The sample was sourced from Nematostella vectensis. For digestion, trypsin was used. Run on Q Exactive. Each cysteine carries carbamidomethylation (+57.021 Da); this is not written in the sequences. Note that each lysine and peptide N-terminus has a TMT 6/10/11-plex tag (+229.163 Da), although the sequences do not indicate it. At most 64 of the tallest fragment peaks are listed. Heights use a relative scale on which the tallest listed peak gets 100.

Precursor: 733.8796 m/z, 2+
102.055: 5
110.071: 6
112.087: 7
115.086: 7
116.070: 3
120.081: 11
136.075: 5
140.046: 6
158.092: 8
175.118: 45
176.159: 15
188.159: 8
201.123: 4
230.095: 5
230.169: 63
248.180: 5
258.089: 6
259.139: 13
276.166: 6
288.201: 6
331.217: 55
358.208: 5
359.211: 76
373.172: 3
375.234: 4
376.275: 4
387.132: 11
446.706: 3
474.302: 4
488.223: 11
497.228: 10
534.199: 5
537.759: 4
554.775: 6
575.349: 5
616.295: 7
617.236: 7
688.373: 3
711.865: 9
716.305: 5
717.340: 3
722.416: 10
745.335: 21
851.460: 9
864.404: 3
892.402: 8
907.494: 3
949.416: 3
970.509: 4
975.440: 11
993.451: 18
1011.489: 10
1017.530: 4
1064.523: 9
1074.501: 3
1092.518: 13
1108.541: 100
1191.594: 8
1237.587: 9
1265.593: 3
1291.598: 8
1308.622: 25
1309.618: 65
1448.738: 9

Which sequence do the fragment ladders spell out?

The neutral mass is 1465.745 Da for the 2+ precursor at m/z 733.8796.

y series, read from the C-terminus, beginning at water plus a proton (19.018):
y1 175.118: +156.100 = R
y2 276.166: +101.048 = T
y3 375.234: +99.068 = V
y4 474.302: +99.068 = V
y5 575.349: +101.047 = T
y6 722.416: +147.067 = F
y7 851.460: +129.044 = E
y8 1011.489: +160.029 = C(+57.02)
y9 1108.541: +97.052 = P
Interval from the last y ion to the full peptide (MH+): 358.21 = E with the terminal +229.16

b ladder, starting at 1.007 for a proton, read from the N-terminus:
b1 359.211: +358.204 = E with the terminal +229.16
b3 616.295: +257.084 = possibly C(+57.02) + P, or E + Q (order not shown)
b4 745.335: +129.040 = E
b5 892.402: +147.067 = F
b6 993.451: +101.049 = T
b7 1092.518: +99.067 = V
b8 1191.594: +99.076 = V
Gap between the last b ion and the whole peptide (MH+, less water): 257.15 = possibly R + T (order not shown)

Assigned peptide EPCEFTVVTR, theoretical mass 1465.744 Da.

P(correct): 99%
Annotation: E immonium (102.055) | R-NH3 immonium (112.087) | F immonium (120.081) | y1-NH3 (158.092) | y1 (175.118) | TV internal (201.123) | PC-CO internal (230.095) | intact tag (230.169) | PC internal (258.089) | y2-NH3 (259.139) | y2 (276.166) | a1 (331.217) | y3-NH3 (358.208) | b1 (359.211) | y3 (375.234) | PCE internal (387.132) | y4 (474.302) | PCEF internal (534.199) | y9^2 (554.775) | y5 (575.349) | b3 (616.295) | a4 (717.340) | y6 (722.416) | b4 (745.335) | y7 (851.460) | a5 (864.404) | b5 (892.402) | b6-H2O (975.440) | b6 (993.451) | y8 (1011.489) | a7 (1064.523) | b7-H2O (1074.501) | b7 (1092.518) | y9 (1108.541) | b8 (1191.594)